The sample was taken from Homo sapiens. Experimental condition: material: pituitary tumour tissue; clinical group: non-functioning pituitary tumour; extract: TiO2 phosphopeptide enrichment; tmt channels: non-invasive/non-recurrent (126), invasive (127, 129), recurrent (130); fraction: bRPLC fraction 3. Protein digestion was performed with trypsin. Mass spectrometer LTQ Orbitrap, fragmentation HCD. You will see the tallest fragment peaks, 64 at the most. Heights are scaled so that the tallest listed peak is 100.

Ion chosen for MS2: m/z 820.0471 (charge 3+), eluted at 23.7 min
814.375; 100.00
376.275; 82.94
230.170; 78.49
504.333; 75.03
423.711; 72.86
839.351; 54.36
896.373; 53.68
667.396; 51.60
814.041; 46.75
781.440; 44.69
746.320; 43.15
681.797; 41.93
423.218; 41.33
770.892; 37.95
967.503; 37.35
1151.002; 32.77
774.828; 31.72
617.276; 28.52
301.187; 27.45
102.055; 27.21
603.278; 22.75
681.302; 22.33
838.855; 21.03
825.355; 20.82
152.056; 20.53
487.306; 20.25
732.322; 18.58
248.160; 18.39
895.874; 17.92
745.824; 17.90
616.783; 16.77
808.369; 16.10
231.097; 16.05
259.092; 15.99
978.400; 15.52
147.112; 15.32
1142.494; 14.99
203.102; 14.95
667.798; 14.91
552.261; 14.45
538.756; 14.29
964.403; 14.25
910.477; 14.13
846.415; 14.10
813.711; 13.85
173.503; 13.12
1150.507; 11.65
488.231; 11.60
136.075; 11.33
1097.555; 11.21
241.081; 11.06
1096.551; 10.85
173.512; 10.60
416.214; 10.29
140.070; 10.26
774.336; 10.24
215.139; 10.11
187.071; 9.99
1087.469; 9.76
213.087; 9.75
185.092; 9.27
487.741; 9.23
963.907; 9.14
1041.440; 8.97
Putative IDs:
  (+229.16)-SQ(+0.98)REDEEEEEGENYQK(+229.16) (favoured)
Measured neutral mass: 2457.119 Da
Identified fragments: 814.375: parent-NH3³⁺; 376.275: y1; 230.170: tag ion; 504.333: y2; 423.711: b5²⁺; 839.351: b12²⁺; 896.373: b13²⁺; 667.396: y3; 814.041: parent-H2O³⁺; 781.440: y4; 746.320: b10²⁺; 681.797: b9²⁺; 967.503: y6; 774.828: b11²⁺; 617.276: b8²⁺; 102.055: immonium E; 487.306: y2-NH3; 231.097: int. EE-CO; 259.092: int. EE; 910.477: y5; 846.415: b5; 488.231: b6²⁺; 136.075: immonium Y; 1097.555: y7 iso1; 241.081: int. EE-H2O; 1096.551: y7; 187.071: int. EG; 1087.469: b7-NH3